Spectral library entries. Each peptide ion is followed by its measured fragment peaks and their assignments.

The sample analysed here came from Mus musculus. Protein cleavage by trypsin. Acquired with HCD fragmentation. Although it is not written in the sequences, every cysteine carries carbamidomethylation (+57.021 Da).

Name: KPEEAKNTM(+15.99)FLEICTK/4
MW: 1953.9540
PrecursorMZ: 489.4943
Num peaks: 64
101.1072 6 a1
102.0548 15 E immonium
110.0711 11
120.0806 100 F immonium
129.1021 44 y1-H2O
130.0861 6 y1-NH3
133.0428 15 C(cam) immonium
136.0755 5
147.1126 14 y1
171.0762 4
175.1185 4
197.1281 6
215.1388 6 int(LE-CO)
226.1546 9 b2
227.1022 4 int(PE)
230.1498 4 y2-H2O
233.1645 5
243.1336 7 int(LE)
248.1602 22 y2
262.0851 4 int(CT)
355.1966 5 b3
361.8532 5
367.5290 6
385.1537 5
390.1803 4 y3-H2O
391.1650 4 y3-NH3
401.1928 4
408.1906 41 y3
418.9948 5
419.9951 5
427.7239 5
440.7292 13 b8-H2O²⁺
441.2246 5 b8-NH3²⁺
448.2308 5
449.7346 17 b8²⁺
463.2235 4
464.2289 4
469.2394 5
477.2560 4
482.2480 12
484.2395 5 b4
491.2531 48
514.2430 4 b9-H2O²⁺
521.2747 30 y4
523.2511 21 b9²⁺
542.7759 4
550.7891 8
555.2760 7 b5
555.7815 8
556.2802 9
564.7870 23
574.2746 7
577.3130 4
582.7887 20
587.7807 6 b10-H2O²⁺
588.2756 6 b10-NH3²⁺
596.7869 14 b10²⁺
632.3065 20 y5-H2O
650.3171 62 y5
683.3698 4 b6
717.8610 4
763.4023 12 y6
853.4002 4
910.4690 4 y7
How sure: 0.99

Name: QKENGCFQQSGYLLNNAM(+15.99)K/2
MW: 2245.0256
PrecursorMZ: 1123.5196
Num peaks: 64
129.1022 47 y1-H2O
147.1128 13 y1
230.1500 18 y2-CH4SO
239.1503 39 b2-H2O
240.1343 36 b2-NH3
257.1609 8 b2
276.1374 8 y2-H2O
294.1483 41 y2
300.1303 9 int(NNA)
301.1872 16 y3-CH4SO
351.1664 9
365.1855 27 y3
386.2035 25 b3
415.2301 18 y4-CH4SO
479.2285 27 y4
483.2191 10 b4-NH3
512.2465 12
529.2731 40 y5-CH4SO
540.2400 10 b5-NH3
576.2446 10 y5-NH3
593.2714 49 y5
642.3574 26 y6-CH4SO
706.3555 32 y6
755.4416 21 y7-CH4SO
819.4397 22 y7
846.3593 9 b7-H2O
847.3467 10 b7-NH3
864.3706 11 b7
968.4398 9 b17-NH3²⁺
974.4157 10 b8-H2O
975.4030 17 b8-NH3
975.5270 19 y9-CH4SO
992.4257 14 b8
1027.9928 8
1039.5260 20 y9
1062.5580 27 y10-CH4SO
1065.4884 9
1074.0048 21
1074.5011 35
1082.5161 35
1083.0133 100
1091.5212 27 p-CH4SO²⁺
1092.0228 46 p-CH4SO²⁺+i
1102.4749 9 b9-H2O
1103.4624 15 b9-NH3
1106.0043 12
1106.5007 22
1114.5155 25 p-H2O²⁺
1115.0125 69 p-NH3²⁺
1120.4849 9 b9
1126.5564 27 y10
1173.5918 10
1190.6173 13 y11-CH4SO
1237.5930 9 y11-NH3
1254.6167 14 y11
1301.6511 9
1318.6753 9 y12-CH4SO
1410.5800 12 b12-NH3
1427.6041 8 b12
1465.7460 11 y13-CH4SO
1523.6648 12 b13-NH3
1529.7437 9 y13
1541.6870 8
1636.7537 12 b14-NH3
How sure: 0.99

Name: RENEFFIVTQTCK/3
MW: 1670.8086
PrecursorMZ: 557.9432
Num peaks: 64
101.0707 7 Q immonium
102.0547 8 E immonium
110.0710 13
119.0812 3
120.0805 100 F immonium
127.0864 3
129.1020 20 y1-H2O
130.0649 8
130.0860 11 y1-NH3
136.0755 16
140.0703 6
143.1176 7
147.1125 19 y1
159.0914 8
171.1124 4
173.1281 4 int(VT-CO)
174.0546 4
175.1186 24
185.0917 5
185.1645 4
201.1227 4 int(VT)
203.1022 22
212.1025 3 int(TQ-H2O)
213.0868 3
230.1132 6 int(TQ)
231.0971 19
258.1446 6
262.0850 4 int(TC)
276.1550 6
307.1429 11 y2
348.1549 3
400.1943 4 b3
408.1903 16 y3
501.2408 6 a4
518.2377 5 y4-H2O
519.2213 6 y4-NH3
524.2086 3
529.2357 37 b4
536.2497 6 y4
540.2507 3
541.2355 37
552.3024 5
619.2869 4 y5-H2O
636.3015 4
637.2967 31 y5
648.3085 9 a5
658.2957 4 b5-H2O
672.3666 6
676.3039 40 b5
682.2797 5
715.3730 4
721.9019 6
735.3706 5
736.3652 30 y6
778.4707 7
781.3463 5
795.3774 21 a6
823.3722 52 b6
849.4492 11 y7
877.5398 4
891.5026 3
908.4614 14 a7
936.4559 18 b7
1054.5675 4
How sure: 0.99

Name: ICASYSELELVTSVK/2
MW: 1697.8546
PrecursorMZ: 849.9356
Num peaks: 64
101.0708 5
120.0807 14
122.7356 4
129.1022 11 y1-H2O
130.0862 7 y1-NH3
131.1178 71
133.0429 16 C(cam) immonium
136.0756 18 Y immonium
141.0659 5
147.1127 17 y1
157.1335 17
183.1127 32
204.0800 25 int(CA-CO)
223.1078 5
232.0750 28 int(CA)
243.1340 4 int(EL)
246.1270 32 a2
246.1812 8 y2
254.1498 48
257.0954 24
274.1219 100 b2
301.0964 22 int(CAS-H2O)
319.1070 27 int(CAS)
333.2132 17 y3
345.1591 32 b3
414.1805 17 b4-H2O
432.1910 11 b4
434.2608 46 y4
436.1648 5
454.1750 4
459.2083 7 int(SELE)
464.1602 11
482.1701 4 int(CASY)
533.3293 23 y5
549.2491 5
554.2830 4
562.2504 5
567.2595 5
572.2922 9
646.4131 26 y6
671.3613 8
691.2931 6
709.3033 5
775.4557 29 y7
780.3413 8
784.3861 4 y14-H2O²⁺
804.3761 5
822.3893 6
875.4146 5
888.5398 29 y8
893.4225 7
903.4614 5
921.4512 5
992.4947 8
1017.5822 28 y9
1053.4554 4 b9
1086.6074 5 y10-H2O
1104.6144 84 y10
1267.6790 43 y11
1336.7012 7 y12-H2O
1354.7097 67 y12
1407.7373 8 y13-H2O
1425.7472 81 y13
1585.7759 9 y14
How sure: 0.99

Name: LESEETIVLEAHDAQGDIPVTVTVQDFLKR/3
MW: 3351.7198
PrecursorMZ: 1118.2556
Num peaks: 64
102.0545 10 E immonium
169.1329 49 int(PV-CO)
173.1278 11 int(VT-CO)
175.1183 40 y1
197.1277 34 int(PV)
201.1225 10 int(VT)
215.1382 67 a2
217.0810 21 int(ES)
243.1330 68 b2
280.1646 27 int(PVT-H2O)
298.1751 32 int(PVT)
328.1129 9 int(ESE-H2O)
330.1649 18 b3
346.1234 24 int(ESE)
379.2328 10
429.1603 13
441.1967 12 b4-H2O
447.1707 11 int(SEET)
459.2072 13 b4
542.2443 17
558.2028 9
560.2547 12 a5
563.3650 35 y4
588.2496 11 b5
603.8444 25 y10²⁺
624.2358 10
653.2761 10
671.2870 29 b6-H2O
678.3923 17 y5
689.2978 20 b6
692.9002 9 y12-H2O²⁺
695.2734 14
701.9047 100 y12²⁺
758.4471 9 y13²⁺
758.9487 9 y13²⁺+i
784.3713 20 b7-H2O
802.3820 12 b7
806.4505 37 y6
808.3575 9
824.3160 17
883.4396 9 b8-H2O
901.4521 10 b8
905.5188 26 y7
919.4268 14 b17²⁺
919.9258 17 b17²⁺+i
937.3991 28
1006.5656 61 y8
1036.4670 21
1050.4832 10
1070.5625 13
1105.6432 21 y9
1106.0808 11
1149.5505 15
1170.6014 11
1206.6815 40 y10
1226.6439 10 y22²⁺
1227.1442 19 y22²⁺+i
1276.1768 11 y23²⁺
1276.6783 24 y23²⁺+i
1305.7504 10 y11
1333.2200 10
1383.7440 12
1402.8024 58 y12
1556.3029 11
How sure: 0.90

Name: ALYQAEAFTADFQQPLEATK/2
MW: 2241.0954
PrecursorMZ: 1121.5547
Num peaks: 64
101.0709 10 Q immonium
120.0807 6 F immonium
129.1022 6 y1-H2O
136.0757 56 Y immonium
138.0550 13
147.1128 9 y1
157.1336 12 a2
168.0656 6
181.0971 16
183.1492 4 int(PL-CO)
185.1285 15 b2
200.1030 8 int(QA)
201.0870 7 int(AE)
204.0867 10
211.1441 6 int(PL)
248.1605 11 y2
256.1656 4
272.1242 9 int(AEA)
292.1293 44 int(YQ)
312.1193 5
319.1978 18 y3
329.1458 8 int(QAE)
339.2026 4 int(QPL)
340.1868 8 int(PLE)
348.1919 12 b3
363.1664 12 int(YQA)
365.2185 8
367.1979 4
383.1563 11
400.1829 5 int(QAEA)
405.2136 6 int(LYQ)
411.2239 9 int(PLEA)
434.2034 4
448.2394 12 y4
454.1933 5
476.2506 12 b4
492.2090 6 int(YQAE)
502.2673 7
512.2718 5 int(PLEAT)
519.2922 5 a5
547.2874 13 b5
563.2459 7
631.3113 4
640.3673 7 y6-H2O
658.3772 100 y6
676.3305 10 b6
691.3049 4
747.3684 10 b7
768.4268 6 y7-H2O
769.4096 16 y7-NH3
786.4365 11 y7
894.4380 4 b8
897.4685 5 y8-NH3
914.4955 8 y8
1061.5630 19 y9
1176.5901 20 y10
1247.6278 21 y11
1348.6753 31 y12
1495.7441 24 y13
1496.7474 24 y13+i
1566.7820 18 y14
1695.8245 10 y15
1766.8622 9 y16
1767.8639 11 y16+i
How sure: 0.99